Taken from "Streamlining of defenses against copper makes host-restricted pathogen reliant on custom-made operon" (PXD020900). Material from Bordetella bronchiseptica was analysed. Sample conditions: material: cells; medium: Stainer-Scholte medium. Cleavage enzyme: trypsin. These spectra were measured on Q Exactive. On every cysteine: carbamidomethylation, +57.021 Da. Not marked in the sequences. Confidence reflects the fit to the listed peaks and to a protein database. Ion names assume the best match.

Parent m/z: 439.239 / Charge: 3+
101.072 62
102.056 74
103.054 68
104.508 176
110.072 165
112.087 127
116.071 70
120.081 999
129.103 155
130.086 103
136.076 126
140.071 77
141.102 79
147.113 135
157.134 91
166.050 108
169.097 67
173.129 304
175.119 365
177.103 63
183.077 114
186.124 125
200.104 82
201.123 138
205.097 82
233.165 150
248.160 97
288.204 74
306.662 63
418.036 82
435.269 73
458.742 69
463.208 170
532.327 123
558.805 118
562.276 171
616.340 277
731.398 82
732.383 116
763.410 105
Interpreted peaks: 175.12 y1 +R, 458.74 y7^2, 558.81 y9^2 +SI, 200.10 b2 +AQ, 183.08 b2-17, 101.07 immonium Q, 102.06 immonium E, 112.09 immonium R-17
Match: AQSIIDDELRR
Confidence in the match: fairly high
PTMs: none; Formula: C54H94N18O20; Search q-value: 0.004; Organism: Bordetella bronchiseptica; Precursor neutral mass: 1314.695 Da; Order taken from the database: A1-Q2, S3-I4, I5-R10